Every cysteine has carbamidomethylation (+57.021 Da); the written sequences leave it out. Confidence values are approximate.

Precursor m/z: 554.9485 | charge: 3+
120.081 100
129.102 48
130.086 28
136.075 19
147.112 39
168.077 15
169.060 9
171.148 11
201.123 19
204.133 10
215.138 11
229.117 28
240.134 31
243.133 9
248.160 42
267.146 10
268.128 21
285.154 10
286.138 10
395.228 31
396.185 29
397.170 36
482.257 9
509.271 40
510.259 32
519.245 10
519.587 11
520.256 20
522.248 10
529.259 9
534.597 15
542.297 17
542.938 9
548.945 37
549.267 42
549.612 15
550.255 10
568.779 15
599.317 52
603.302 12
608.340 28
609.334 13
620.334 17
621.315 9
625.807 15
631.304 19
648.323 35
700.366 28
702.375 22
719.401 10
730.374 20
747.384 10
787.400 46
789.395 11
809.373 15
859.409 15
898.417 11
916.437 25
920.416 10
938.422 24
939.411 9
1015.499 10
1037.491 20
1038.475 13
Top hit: QGVEIVVESTGFFTK plus a sodium ion in place of a proton (+21.982 Da), site not determined
Match confidence: 90%
Could also be: none
Protein's organism: Bacillus atrophaeus; Neutral mass: 1661.824 Da
Assignments: 120.081 = imm(F) | 129.102 = y1-18 | 130.086 = y1-17 | 147.112 = y1 | 168.077 = b2-18 | 169.060 = b2-17 | 201.123 = internal VE-28 | 215.138 = internal EI-28 | 229.117 = internal VE | 243.133 = internal EI | 248.160 = y2 | 267.146 = b3-18 | 268.128 = b3-17 | 285.154 = b3 | 286.138 = internal GVE | 395.228 = y3 | 396.185 = b4-18 | 397.170 = b4-17 | 509.271 = b5-18 | 510.259 = b5-17 | 519.245 = y9^2 | 542.297 = y4 | 548.945 = p-18^3 | 549.267 = p-17^3 | 568.779 = y10^2 | 599.317 = y5 | 608.340 = b6-18 | 700.366 = y6 | 730.374 = y13-18^2 | 787.400 = y7 | 859.409 = b8-17 | 920.416 = y8-18 | 938.422 = y8 | 1037.491 = y9

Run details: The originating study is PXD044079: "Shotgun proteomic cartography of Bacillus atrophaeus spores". Organism: Bacillus atrophaeus ATCC 9372. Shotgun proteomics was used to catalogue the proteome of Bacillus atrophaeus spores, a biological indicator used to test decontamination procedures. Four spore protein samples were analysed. Conditions of this sample: strain: ATCC 9372; material: spores; extract: SDS-PAGE single band, trypsin digest. Proteolytic enzyme: trypsin. Instrument = Q Exactive HF.